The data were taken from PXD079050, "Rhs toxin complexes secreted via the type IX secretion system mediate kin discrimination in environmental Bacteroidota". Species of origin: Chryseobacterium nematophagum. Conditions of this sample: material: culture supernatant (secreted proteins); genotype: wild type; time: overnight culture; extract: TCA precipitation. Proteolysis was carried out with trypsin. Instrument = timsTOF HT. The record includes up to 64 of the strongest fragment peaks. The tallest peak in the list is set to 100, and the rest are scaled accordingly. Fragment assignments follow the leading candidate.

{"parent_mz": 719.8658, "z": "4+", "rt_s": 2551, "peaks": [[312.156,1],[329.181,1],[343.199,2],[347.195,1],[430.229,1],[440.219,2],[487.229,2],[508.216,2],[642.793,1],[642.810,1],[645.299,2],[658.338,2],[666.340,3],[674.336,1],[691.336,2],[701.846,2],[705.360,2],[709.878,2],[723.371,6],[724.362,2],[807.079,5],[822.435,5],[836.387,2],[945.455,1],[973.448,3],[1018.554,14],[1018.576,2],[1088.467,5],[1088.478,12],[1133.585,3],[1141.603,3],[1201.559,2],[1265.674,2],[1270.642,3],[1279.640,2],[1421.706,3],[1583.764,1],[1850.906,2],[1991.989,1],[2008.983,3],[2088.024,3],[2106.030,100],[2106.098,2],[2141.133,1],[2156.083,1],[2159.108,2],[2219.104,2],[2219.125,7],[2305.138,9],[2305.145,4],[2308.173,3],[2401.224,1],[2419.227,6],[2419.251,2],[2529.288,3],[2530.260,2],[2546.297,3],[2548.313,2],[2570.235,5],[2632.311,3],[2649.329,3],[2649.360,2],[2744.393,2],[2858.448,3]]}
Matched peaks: y6 666.340, y7 +G 723.371, y8 +V 822.435, y10 +PV 1018.554, y11 +D 1133.585, y12 +H 1270.642, y18 1850.906, y20 +GT 2008.983, y21 +P 2106.030, y22 +I 2219.104, y24 +IS 2419.227, y24+++ 807.079, y25 +Q[Deamidated] 2548.313, y26 +T 2649.329, b3 +NIT 329.181, b6 +Q[Deamidated]IS 658.338, b23 2308.173, b25++ +SY 1279.640, y7-H2O 705.360, y21-H2O 2088.024, y24-H2O 2401.224, y25-H2O 2530.260, y26-NH3 2632.311, y27-H2O 2744.393, b3-NH3 312.156, b4-H2O 440.219, b13-H2O++ 674.336, internal-PGTHD 508.216
Candidate sequences:
1. NITQ[Deamidated]ISIPGTHDSGALHDPVVGPSYTAK - moderate
2. NITQISIPGTHDSGALHDPVVGPSYTAK via the M+1 peak - very weak
3. N[Deamidated]ITQISIPGTHDSGALHDPVVGPSYTAK - very weak